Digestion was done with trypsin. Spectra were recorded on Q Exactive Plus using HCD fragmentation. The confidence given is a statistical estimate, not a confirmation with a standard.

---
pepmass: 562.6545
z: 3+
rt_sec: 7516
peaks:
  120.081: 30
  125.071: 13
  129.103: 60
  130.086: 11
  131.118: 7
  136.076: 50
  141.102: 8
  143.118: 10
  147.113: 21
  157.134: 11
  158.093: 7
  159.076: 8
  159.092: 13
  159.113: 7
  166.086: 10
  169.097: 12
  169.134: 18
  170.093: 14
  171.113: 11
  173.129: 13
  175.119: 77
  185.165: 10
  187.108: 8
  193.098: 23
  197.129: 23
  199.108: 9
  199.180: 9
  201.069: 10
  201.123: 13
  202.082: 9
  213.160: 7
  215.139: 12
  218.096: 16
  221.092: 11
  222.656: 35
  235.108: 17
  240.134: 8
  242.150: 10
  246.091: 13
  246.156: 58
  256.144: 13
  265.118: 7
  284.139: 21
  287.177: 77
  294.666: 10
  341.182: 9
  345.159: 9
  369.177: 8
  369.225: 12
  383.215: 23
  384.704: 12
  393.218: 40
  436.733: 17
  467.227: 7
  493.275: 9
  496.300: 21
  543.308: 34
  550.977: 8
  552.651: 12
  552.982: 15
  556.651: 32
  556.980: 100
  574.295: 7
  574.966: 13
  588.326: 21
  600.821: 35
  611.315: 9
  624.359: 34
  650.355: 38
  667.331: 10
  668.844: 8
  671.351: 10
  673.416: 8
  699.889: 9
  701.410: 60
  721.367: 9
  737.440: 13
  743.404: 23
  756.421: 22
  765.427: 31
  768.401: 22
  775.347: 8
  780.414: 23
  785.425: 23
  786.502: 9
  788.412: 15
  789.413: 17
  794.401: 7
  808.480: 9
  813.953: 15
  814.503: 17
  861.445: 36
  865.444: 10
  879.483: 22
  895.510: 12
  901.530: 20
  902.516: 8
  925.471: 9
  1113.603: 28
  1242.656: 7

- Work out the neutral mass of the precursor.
  1684.942 Da = 3 × (m/z − 1.00728).

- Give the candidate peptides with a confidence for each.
  RVQFGILSPDEIRR
Estimated probability: 0.99

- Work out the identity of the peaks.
  precursor-NH3+++ at 556.980; y1 at 175.119; y4++ at 287.177; b6 at 701.410; y6++ at 393.218; y3++ at 222.656; precursor-H2O+++ at 556.651; y13++ at 765.427; imm(F) at 120.081; b10 at 1113.603; y6 at 785.425; b13++ at 756.421; y6-NH3 at 768.401; b5 at 588.326; b8 at 901.530; y7++ at 436.733; y6-NH3++ at 384.704; y5-NH3 at 671.351; b5++ at 294.666; int PDEIR at 611.315; y8++ at 493.275; a6 at 673.416; b11 at 1242.656; y1-NH3 at 158.093

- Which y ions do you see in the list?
  y1, y3, y4, y6, y7, y8 and y13.

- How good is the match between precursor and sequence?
  The theoretical value, m/z 562.6530, yields a relative error of +2.6 ppm.

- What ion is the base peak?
  The ion precursor-NH3+++ accounts for m/z 556.980: the whole peptide after loss of ammonia.

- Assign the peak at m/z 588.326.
  The ion b5 gives the peak at m/z 588.326; it corresponds to the first 5 residues (RVQFG), charge 1+.